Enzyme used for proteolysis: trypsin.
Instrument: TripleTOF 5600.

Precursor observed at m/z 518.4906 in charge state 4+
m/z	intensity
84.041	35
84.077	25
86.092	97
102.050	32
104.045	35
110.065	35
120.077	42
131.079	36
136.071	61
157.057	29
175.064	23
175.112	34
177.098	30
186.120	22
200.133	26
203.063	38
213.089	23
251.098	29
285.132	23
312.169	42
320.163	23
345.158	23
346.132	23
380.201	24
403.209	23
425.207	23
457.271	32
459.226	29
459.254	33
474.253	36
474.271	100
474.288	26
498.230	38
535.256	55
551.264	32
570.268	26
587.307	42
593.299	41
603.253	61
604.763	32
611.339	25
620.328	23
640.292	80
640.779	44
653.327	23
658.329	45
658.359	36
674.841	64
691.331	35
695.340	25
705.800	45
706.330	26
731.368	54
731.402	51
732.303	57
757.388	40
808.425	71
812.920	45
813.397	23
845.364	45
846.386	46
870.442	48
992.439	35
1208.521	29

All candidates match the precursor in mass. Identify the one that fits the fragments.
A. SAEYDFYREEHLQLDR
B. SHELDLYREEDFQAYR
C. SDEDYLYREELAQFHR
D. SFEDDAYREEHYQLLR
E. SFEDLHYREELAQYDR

Answer: C
How many b and y ions match? 0 for A, 1 for B, 8 for C, 0 for D and 0 for E.

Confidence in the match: high
Peak identities:
* 203.063 = b2
* 459.254 = y3
* 570.268 = y4-NH3
* 587.307 = y4
* 593.299 = y9²⁺
* 658.329 = y5
* 674.841 = y10²⁺
* 812.920 = y12²⁺
* 870.442 = y13²⁺